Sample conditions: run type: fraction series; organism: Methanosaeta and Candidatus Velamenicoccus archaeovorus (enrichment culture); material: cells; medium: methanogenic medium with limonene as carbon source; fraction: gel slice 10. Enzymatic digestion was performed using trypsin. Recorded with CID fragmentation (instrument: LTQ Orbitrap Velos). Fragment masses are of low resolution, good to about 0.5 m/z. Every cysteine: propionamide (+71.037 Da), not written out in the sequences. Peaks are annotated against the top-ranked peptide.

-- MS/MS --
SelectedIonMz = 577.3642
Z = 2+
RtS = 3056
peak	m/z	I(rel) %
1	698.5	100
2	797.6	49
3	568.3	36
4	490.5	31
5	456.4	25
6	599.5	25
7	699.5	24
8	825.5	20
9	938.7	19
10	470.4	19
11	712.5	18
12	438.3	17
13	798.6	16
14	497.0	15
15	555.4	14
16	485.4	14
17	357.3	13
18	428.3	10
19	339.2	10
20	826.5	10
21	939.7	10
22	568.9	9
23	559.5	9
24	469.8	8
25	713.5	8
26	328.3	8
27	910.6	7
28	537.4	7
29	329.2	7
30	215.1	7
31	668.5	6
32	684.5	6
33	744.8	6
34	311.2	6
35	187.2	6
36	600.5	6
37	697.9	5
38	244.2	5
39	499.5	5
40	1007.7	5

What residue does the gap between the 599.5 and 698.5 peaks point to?
It works out to 99.0, which fits valine (V) (residue mass 99.1).

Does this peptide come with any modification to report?
None.

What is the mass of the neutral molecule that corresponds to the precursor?
1152.714 Da; that is (m/z − 1.00728) times 2.

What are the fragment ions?
| m/z | ion |
|---|---|
| 698.5 | y6 |
| 797.6 | y7 |
| 568.3 | precursor-H2O++ |
| 490.5 | y9-H2O++ |
| 456.4 | b5 |
| 599.5 | y5 |
| 699.5 | y6 isotope |
| 470.4 | y4 |
| 438.3 | b5-H2O |
| 798.6 | y7 isotope |
| 555.4 | b6 |
| 357.3 | b4 |
| 428.3 | a5 |
| 339.2 | b4-H2O |
| 910.6 | y8 |
| 537.4 | b6-H2O |
| 684.5 | b7 |
| 600.5 | y5 isotope |
| 244.2 | b3 |
| 499.5 | y9++ |
| 1007.7 | b10 |

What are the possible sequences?
VGSLVVEPLLK
Estimated probability: 0.99

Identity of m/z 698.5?
The signal at m/z 698.5 is annotated y6: the last 6 residues (VEPLLK), charge 1+.

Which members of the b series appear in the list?
b3, b4, b5, b6, b7 and b10.

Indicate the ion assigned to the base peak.
m/z 698.5 is identified as y6, representing the last 6 residues (VEPLLK), charge 1+.

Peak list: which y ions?
y4, y5, y6, y7, y8 and y9.